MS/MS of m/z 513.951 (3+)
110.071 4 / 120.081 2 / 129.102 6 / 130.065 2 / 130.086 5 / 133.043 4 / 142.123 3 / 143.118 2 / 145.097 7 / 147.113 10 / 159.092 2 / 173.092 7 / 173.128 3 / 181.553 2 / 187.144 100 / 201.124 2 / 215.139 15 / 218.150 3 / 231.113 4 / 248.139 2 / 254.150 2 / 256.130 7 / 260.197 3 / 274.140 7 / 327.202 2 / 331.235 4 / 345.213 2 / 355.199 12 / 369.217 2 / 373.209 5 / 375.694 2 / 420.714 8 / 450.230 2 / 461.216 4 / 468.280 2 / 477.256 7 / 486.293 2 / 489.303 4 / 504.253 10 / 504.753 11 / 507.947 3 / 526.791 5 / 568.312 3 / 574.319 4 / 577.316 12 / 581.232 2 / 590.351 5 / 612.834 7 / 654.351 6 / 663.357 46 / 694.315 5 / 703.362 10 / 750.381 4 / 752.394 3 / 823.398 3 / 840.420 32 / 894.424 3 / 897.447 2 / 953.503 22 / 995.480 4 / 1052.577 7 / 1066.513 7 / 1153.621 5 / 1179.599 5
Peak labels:
147.11 y(1)
260.20 y(2)
331.24 y(3)
574.32 y(5)
703.36 y(6)
840.42 y(7)
420.71 y(7)^2
953.50 y(8)
477.26 y(8)^2
1052.58 y(9)
526.79 y(9)^2
1153.62 y(10)
577.32 y(10)^2
612.83 y(11)^2
663.36 y(12)^2
215.14 b(2)
129.10 y(1)-H2O
130.09 y(1)-NH3
823.40 y(7)-NH3
568.31 y(10)-H2O^2
654.35 y(12)-H2O^2
369.22 b(4)-H2O
187.14 a(2)
507.95 prec-H2O^3
145.10 int(TA-CO)
173.09 int(TA)
173.13 int(TV-CO)
201.12 int(TV)
256.13 int(TAT-H2O)
274.14 int(TAT)
373.21 int(TATV)
110.07 H immonium
Peptide matches:
1. TITATVIHENEALK [0.99]
PTMs: none
Calculated mass: 1538.8304 Da
Share of listed intensity explained: 75%
Bond coverage: 11 of 13
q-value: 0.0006
Measured neutral mass: 1538.831 Da
Residues whose order the peaks leave open: T1-I2, N10-E11

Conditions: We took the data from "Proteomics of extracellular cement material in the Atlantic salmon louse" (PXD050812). Sample source (organism): Lepeophtheirus salmonis. The sample: material: cement (egg string material); time: adult female; extract: SDS-PAGE gel band at 100 kDa. Proteins were subjected to digestion with trypsin. Peptides were fragmented with HCD and the spectra were recorded on Orbitrap Eclipse.